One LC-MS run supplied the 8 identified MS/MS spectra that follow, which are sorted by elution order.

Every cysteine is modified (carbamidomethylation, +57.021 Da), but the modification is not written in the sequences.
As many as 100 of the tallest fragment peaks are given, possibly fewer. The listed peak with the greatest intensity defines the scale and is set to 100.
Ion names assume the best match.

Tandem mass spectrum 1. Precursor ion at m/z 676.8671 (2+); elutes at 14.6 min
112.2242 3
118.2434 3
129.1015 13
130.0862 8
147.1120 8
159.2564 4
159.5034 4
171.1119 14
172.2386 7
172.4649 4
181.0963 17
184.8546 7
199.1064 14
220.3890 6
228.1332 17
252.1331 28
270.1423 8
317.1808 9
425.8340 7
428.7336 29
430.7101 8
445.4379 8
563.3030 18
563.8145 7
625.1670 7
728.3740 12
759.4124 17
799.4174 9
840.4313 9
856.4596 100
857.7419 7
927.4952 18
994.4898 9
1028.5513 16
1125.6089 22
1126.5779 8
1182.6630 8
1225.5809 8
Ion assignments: 856.4596 = y8, 428.7336 = y8++, 252.1331 = int PTA-H2O, 1125.6089 = y11, 927.4952 = y9, 563.3030 = y11++, 228.1332 = b2, 181.0963 = int PT-H2O, 759.4124 = y7, 1028.5513 = y10, 171.1119 = int PT-CO, 199.1064 = int PT, 129.1015 = y1-H2O, 147.1120 = y1, 270.1423 = int PTA, 130.0862 = y1-NH3
Peptide: LNPTAPPSRQGSK
Confidence in the match: high
Next best: n/a
Matched intensity: 69%

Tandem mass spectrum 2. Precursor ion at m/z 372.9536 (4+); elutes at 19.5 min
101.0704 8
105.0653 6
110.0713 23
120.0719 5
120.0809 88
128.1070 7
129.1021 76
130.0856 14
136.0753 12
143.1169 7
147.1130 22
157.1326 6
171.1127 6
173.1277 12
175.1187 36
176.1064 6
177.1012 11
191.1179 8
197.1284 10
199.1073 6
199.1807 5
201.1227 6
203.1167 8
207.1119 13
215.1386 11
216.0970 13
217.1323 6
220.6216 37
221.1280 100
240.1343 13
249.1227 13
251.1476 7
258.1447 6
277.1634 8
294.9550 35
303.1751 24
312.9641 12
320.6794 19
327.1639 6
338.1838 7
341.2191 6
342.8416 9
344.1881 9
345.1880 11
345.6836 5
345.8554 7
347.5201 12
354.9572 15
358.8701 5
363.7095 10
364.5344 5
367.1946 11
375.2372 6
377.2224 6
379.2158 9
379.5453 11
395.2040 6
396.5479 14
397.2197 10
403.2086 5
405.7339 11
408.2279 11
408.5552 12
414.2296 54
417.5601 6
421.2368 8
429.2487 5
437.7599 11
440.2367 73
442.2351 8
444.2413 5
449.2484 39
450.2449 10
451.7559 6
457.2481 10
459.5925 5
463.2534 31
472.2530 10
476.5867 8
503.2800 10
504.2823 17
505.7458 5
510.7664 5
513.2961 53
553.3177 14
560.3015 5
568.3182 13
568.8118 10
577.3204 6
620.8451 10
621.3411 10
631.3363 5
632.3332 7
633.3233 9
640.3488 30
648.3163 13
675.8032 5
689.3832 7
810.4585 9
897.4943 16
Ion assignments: 221.1280 = a2, 120.0809 = immonium F, 440.2367 = y3, 414.2296 = y11+++, 513.2961 = y9++, 449.2484 = y8++, 220.6216 = y3++, 175.1187 = y1, 463.2534 = y12+++, 640.3488 = y5, 303.1751 = y2, 110.0713 = immonium H, 320.6794 = y5++, 897.4943 = y8, 553.3177 = y4, 216.0970 = int SQ, 240.1343 = int SGL-H2O, 568.3182 = y10-H2O++, 249.1227 = b2, 173.1277 = int LS-CO, 405.7339 = y7++, 621.3411 = y11++ 13C, 568.8118 = y10-NH3++, 397.2197 = y7-NH3++, 620.8451 = y11++, 810.4585 = y7, 277.1634 = y4++, 101.0704 = immonium Q, 338.1838 = int SIH, 251.1476 = int IH, 143.1169 = int GL-CO, 577.3204 = y10++, 258.1447 = int SGL, 171.1127 = int GL, 201.1227 = int LS, 377.2224 = y6++
Peptide: TFSQKSGLSIHQR
Confidence in the match: high
Next best: n/a
Matched intensity: 56%

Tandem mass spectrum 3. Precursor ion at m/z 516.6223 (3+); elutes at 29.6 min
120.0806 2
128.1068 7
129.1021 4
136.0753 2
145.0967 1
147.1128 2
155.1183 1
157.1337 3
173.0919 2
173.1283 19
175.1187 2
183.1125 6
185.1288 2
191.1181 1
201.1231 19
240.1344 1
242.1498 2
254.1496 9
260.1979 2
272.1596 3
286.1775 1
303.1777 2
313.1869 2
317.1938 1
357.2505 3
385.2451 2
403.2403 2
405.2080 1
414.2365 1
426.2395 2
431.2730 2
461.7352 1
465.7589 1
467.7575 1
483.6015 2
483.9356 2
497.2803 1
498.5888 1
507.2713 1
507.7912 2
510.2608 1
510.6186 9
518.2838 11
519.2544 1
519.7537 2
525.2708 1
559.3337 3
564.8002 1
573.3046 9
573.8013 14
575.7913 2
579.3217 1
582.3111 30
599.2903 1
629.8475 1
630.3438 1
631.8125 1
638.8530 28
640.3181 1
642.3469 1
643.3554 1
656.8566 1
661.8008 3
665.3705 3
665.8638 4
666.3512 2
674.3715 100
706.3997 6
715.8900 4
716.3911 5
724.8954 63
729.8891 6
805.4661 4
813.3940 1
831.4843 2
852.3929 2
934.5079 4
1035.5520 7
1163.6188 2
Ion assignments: 674.3715 = y11++, 724.8954 = y12++, 582.3111 = y9++, 638.8530 = y10++, 201.1231 = b2, 173.1283 = a2, 573.8013 = y9-NH3++, 518.2838 = y8++, 510.6186 = precursor-H2O+++, 573.3046 = y9-H2O++, 254.1496 = b3-H2O, 1035.5520 = y8, 183.1125 = b2-H2O, 706.3997 = y5, 716.3911 = y12-H2O++ 13C, 715.8900 = y12-H2O++, 805.4661 = y6, 665.8638 = y11-NH3++, 934.5079 = y7, 665.3705 = y11-H2O++, 157.1337 = int AI-CO, 272.1596 = b3, 559.3337 = y4, 357.2505 = a4, 483.9356 = y12+++ 13C, 431.2730 = y3, 303.1777 = y2, 403.2403 = y6++, 175.1187 = y1, 185.1288 = int AI, 483.6015 = y12+++, 242.1498 = int IQ, 313.1869 = int AIQ, 173.0919 = int TA, 1163.6188 = y9, 120.0806 = immonium F, 426.2395 = y10+++, 385.2451 = b4, 414.2365 = int TAIQ, 630.3438 = y10-NH3++, 467.7575 = y7++, 145.0967 = int TA-CO, 286.1775 = int TAI, 629.8475 = y10-H2O++
Peptide: VTAIQTEVFQKQR
Confidence in the match: high
Next best: n/a
Matched intensity: 86%

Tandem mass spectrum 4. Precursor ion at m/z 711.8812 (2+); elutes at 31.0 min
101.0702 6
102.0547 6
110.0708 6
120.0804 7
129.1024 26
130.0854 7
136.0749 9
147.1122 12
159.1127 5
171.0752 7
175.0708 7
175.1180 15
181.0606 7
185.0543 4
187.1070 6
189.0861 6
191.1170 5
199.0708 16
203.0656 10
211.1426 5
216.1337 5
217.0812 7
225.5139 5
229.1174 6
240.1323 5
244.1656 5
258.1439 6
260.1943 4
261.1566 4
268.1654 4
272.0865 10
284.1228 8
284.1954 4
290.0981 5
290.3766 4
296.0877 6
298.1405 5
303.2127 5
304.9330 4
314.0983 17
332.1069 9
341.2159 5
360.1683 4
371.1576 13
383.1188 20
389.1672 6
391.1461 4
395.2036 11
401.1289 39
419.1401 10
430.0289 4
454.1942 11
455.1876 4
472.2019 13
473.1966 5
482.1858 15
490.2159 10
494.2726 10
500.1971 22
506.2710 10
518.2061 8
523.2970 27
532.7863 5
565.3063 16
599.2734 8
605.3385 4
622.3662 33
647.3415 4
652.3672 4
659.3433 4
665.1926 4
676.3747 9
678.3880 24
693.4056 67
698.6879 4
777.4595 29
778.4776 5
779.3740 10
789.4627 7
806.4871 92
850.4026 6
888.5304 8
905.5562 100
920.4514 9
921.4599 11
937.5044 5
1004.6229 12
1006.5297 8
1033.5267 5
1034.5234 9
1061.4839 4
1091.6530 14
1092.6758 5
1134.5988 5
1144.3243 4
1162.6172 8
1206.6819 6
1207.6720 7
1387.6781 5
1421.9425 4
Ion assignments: 905.5562 = y8, 806.4871 = y7, 693.4056 = y6, 401.1289 = b4-H2O, 622.3662 = y5, 523.2970 = y4, 129.1024 = y1-H2O, 500.1971 = b5-H2O, 314.0983 = b3-H2O, 199.0708 = b2-H2O, 1091.6530 = y10, 1004.6229 = y9, 147.1122 = y1, 419.1401 = b4, 203.0656 = int SD, 272.0865 = int SDS-H2O, 490.2159 = a5, 506.2710 = y4-NH3, 332.1069 = b3, 676.3747 = y6-NH3, 136.0749 = immonium Y, 518.2061 = b5, 888.5304 = y8-NH3, 789.4627 = y7-NH3, 130.0854 = y1-NH3, 175.0708 = int SD-CO, 217.0812 = b2, 102.0547 = a1, 189.0861 = a2, 1206.6819 = y11, 187.1070 = int SV, 389.1672 = int SDSV, 290.0981 = int SDS, 341.2159 = int LAVG, 159.1127 = int SV-CO, 303.2127 = y2, 391.1461 = a4, 185.0543 = int SD-H2O, 284.1954 = int VLA, 605.3385 = y5-NH3
Peptide: ESDSVVLAVGYRK
Confidence in the match: high
Next best: n/a
Matched intensity: 60%

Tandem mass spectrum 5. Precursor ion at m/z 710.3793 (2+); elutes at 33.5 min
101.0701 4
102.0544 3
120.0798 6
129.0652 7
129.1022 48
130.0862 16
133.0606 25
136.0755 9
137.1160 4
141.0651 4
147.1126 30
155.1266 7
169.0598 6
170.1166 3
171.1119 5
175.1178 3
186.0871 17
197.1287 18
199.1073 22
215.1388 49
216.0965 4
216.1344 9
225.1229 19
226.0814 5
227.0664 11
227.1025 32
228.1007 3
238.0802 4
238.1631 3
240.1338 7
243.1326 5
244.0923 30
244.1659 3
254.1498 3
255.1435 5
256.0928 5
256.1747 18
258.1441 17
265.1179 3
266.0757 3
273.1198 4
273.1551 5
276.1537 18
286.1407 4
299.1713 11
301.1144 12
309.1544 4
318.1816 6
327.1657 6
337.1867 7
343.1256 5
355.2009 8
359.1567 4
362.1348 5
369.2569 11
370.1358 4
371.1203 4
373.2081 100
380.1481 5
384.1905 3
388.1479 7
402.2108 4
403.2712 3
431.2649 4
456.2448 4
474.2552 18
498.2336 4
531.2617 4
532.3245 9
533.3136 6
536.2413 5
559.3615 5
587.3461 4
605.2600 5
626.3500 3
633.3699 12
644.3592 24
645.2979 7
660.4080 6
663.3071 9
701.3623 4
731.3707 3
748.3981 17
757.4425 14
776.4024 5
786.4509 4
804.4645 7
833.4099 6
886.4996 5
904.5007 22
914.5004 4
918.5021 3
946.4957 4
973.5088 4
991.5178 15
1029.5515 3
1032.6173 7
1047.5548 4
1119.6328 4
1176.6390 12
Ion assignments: 373.2081 = y3, 215.1388 = int LT, 129.1022 = y1-H2O, 227.1025 = int PE, 147.1126 = y1, 244.0923 = b2, 644.3592 = y6, 904.5007 = y8, 199.1073 = int TP, 474.2552 = y4, 197.1287 = int LT-H2O, 276.1537 = y2, 748.3981 = a7, 186.0871 = int QG, 258.1441 = y2-H2O, 130.0862 = y1-NH3, 757.4425 = y7, 301.1144 = b3, 1176.6390 = y11, 227.0664 = b2-NH3, 663.3071 = b6, 216.1344 = int SK, 355.2009 = y3-H2O, 1032.6173 = y9, 645.2979 = b6-H2O, 388.1479 = b4, 833.4099 = b8, 318.1816 = int FLG, 120.0798 = immonium F, 273.1551 = int GSK, 255.1435 = int GSK-H2O, 886.4996 = y8-H2O, 226.0814 = b2-H2O, 171.1119 = int LG, 776.4024 = b7, 1119.6328 = y10, 701.3623 = precursor-H2O++, 1047.5548 = b10, 370.1358 = b4-H2O, 371.1203 = b4-NH3, 273.1198 = a3, 498.2336 = b5-H2O, 216.0965 = a2, 431.2649 = int FLGL, 456.2448 = y4-H2O, 101.0701 = immonium Q, 587.3461 = y5, 946.4957 = b9, 626.3500 = y6-H2O, 102.0544 = immonium E, 1029.5515 = b10-H2O, 918.5021 = a9
Peptide: DQGSKFLGLTPEK
Confidence in the match: high
Next best: n/a
Matched intensity: 69%

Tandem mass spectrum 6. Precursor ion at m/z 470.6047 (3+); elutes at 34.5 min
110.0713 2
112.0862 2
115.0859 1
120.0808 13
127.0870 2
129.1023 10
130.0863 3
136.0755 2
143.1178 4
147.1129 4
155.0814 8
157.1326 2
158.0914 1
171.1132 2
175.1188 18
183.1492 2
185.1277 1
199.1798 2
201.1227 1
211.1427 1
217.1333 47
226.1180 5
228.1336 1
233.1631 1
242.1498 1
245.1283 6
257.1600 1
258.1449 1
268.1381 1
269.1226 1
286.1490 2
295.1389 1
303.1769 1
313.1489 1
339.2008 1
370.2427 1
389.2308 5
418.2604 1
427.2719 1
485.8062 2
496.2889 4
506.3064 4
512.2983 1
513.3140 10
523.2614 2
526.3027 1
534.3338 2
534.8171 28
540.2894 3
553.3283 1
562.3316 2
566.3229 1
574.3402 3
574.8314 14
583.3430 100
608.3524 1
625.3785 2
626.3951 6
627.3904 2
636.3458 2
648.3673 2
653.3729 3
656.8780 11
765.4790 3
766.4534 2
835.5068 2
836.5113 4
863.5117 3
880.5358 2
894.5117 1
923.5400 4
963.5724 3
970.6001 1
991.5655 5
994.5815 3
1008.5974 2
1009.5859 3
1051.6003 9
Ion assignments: 583.3430 = y11++, 217.1333 = a2, 534.8171 = y10++, 175.1188 = y1, 574.8314 = y11-NH3++, 120.0808 = immonium F, 656.8780 = y12++, 513.3140 = y4, 1051.6003 = y10-NH3, 155.0814 = int PG, 245.1283 = b2, 626.3951 = y5, 226.1180 = int PGA, 389.2308 = y11+++, 923.5400 = y8-NH3, 506.3064 = y9++, 496.2889 = y4-NH3, 836.5113 = y7-NH3, 540.2894 = int PGASAR, 574.3402 = y11-H2O++, 765.4790 = y6-NH3, 994.5815 = y9-NH3, 286.1490 = y2-NH3, 112.0862 = immonium R-NH3, 127.0870 = int PG-CO, 183.1492 = int LP-CO, 648.3673 = y12-NH3++, 158.0914 = y1-NH3, 257.1600 = y4++, 211.1427 = int LP, 313.1489 = int PGAS, 303.1769 = y2, 242.1498 = int LQ, 526.3027 = y10-NH3++, 339.2008 = int PLQ, 427.2719 = y7++
Peptide: PFPGASARLPLQR
Confidence in the match: high
Next best: n/a
Matched intensity: 78%

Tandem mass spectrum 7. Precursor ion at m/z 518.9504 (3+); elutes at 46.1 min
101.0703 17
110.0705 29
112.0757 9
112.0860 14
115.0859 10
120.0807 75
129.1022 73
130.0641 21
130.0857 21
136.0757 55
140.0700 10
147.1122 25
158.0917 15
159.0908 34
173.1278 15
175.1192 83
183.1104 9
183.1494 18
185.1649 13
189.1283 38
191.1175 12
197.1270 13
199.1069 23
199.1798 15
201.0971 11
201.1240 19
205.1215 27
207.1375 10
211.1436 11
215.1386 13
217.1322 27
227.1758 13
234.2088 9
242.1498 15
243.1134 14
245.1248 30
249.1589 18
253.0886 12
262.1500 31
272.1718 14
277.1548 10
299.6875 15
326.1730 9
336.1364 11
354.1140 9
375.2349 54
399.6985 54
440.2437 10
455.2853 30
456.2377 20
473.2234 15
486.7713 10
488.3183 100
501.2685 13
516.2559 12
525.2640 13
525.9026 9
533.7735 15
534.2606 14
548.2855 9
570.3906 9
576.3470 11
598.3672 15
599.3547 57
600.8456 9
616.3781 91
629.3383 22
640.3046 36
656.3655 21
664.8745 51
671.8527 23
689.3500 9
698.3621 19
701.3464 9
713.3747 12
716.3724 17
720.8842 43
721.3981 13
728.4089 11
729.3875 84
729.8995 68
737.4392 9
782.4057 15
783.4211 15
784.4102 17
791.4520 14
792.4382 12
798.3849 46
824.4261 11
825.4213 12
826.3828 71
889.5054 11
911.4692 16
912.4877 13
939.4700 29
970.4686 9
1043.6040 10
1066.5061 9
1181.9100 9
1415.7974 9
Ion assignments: 488.3183 = y4, 616.3781 = y5, 729.3875 = y12++, 175.1192 = y1, 826.3828 = b7, 599.3547 = y5-NH3, 375.2349 = y3, 664.8745 = y11++, 798.3849 = a7, 720.8842 = y12-NH3++, 640.3046 = b6, 159.0908 = immonium W, 262.1500 = y2, 245.1248 = y2-NH3, 939.4700 = b8, 199.1069 = a2, 656.3655 = y11-NH3++, 101.0703 = immonium Q, 911.4692 = a8, 299.6875 = y5-H2O++, 598.3672 = y5-H2O, 158.0917 = y1-NH3, 112.0860 = immonium R-NH3, 534.2606 = b9++, 525.2640 = b9-H2O++, 1043.6040 = y9
Peptide: PEERAGWLQLLSR
Confidence in the match: high
Next best: n/a
Matched intensity: 44%

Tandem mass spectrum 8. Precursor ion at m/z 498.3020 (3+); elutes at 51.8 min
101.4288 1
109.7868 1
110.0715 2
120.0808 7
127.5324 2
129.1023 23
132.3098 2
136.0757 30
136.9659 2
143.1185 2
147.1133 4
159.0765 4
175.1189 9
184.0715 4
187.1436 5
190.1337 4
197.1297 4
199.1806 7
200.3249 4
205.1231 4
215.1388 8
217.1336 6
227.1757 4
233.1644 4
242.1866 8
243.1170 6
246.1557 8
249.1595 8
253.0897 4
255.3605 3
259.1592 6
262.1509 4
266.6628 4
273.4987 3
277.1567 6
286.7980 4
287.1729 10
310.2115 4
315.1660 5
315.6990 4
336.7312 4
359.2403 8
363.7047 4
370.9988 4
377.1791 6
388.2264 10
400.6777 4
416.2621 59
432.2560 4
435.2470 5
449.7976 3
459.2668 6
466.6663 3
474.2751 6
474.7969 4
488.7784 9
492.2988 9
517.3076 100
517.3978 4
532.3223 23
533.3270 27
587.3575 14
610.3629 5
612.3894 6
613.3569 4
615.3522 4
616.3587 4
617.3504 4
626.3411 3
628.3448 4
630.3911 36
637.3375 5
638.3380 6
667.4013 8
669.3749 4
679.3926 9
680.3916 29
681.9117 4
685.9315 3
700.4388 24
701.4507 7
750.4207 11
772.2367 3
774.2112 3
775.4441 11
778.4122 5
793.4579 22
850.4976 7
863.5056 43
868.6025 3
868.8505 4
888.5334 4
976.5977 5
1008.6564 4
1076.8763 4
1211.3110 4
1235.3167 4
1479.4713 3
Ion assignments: 517.3076 = y5, 416.2621 = y4, 863.5056 = b7, 630.3911 = y6, 136.0757 = immonium Y, 700.4388 = b6, 793.4579 = y7, 587.3575 = b5, 775.4441 = y7-H2O, 388.2264 = y7-H2O++, 175.1189 = y1, 492.2988 = precursor-H2O+++, 249.1595 = int LY-CO, 242.1866 = b2, 359.2403 = y3, 215.1388 = int TL, 246.1557 = y2, 199.1806 = int LL-CO, 277.1567 = int LY, 612.3894 = y6-H2O, 474.2751 = b4, 259.1592 = y5++, 459.2668 = int MTLL, 976.5977 = b8, 187.1436 = int TL-CO, 315.6990 = y6++, 432.2560 = b7++, 227.1757 = int LL, 617.3504 = y11-H2O++, 159.0765 = int TG, 888.5334 = y8-H2O, 197.1297 = int TL-H2O
Peptide: IKMTLLYLTGLAR
Confidence in the match: high
Next best: n/a
Matched intensity: 56%

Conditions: Recorded for this sample: run type: standard. Fragmentation technique: HCD. No biological sample was used; the peptides were synthesised.